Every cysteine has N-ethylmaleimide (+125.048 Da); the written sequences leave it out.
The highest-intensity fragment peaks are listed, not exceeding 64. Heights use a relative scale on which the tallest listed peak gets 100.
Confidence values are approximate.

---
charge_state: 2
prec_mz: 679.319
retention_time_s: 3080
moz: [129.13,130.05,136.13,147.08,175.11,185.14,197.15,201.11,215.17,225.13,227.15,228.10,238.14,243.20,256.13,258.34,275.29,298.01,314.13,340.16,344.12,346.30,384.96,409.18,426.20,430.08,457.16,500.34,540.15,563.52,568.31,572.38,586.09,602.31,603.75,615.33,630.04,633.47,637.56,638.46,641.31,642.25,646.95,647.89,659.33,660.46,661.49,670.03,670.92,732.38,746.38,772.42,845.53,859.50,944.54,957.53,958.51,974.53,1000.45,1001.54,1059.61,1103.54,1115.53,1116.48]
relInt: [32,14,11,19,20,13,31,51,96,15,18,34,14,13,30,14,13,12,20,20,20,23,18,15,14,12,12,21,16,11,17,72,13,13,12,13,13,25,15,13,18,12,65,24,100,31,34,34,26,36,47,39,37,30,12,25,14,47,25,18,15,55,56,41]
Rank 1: EIDCLSPEAQK [99%]
PTMs: only the fixed ones
Chemical formula: C57H92N14O22S
Theoretical neutral mass: 1356.6231 Da
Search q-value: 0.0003
Organism: Homo sapiens
Measured neutral mass: 1356.623 Da
Stretches of unproven order: E1-I2, P7-E8
Peaks accounted for:
147.08  y1
275.29  y2
346.30  y3
572.38  y5
659.33  y6
772.42  y7
1000.45  y8
1115.53  y9
243.20  b2
586.09  b4
129.13  y1-H2O
641.31  y6-H2O
225.13  b2-H2O
340.16  b3-H2O
568.31  b4-H2O
215.17  a2
670.03  p-H2O^2
660.46  y6 iso1
1001.54  y8 iso1
1116.48  y9 iso1

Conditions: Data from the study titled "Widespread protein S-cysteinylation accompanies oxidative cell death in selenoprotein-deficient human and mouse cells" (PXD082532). Species in the dataset: Homo sapiens and Mus musculus. Recorded for this sample: extract: in-gel tryptic digest. Proteolytic enzyme: trypsin. The peptide ions were fragmented by HCD; the mass spectrometer was Orbitrap Fusion Lumos. Low-resolution MS/MS; allow 0.5 m/z on fragment masses.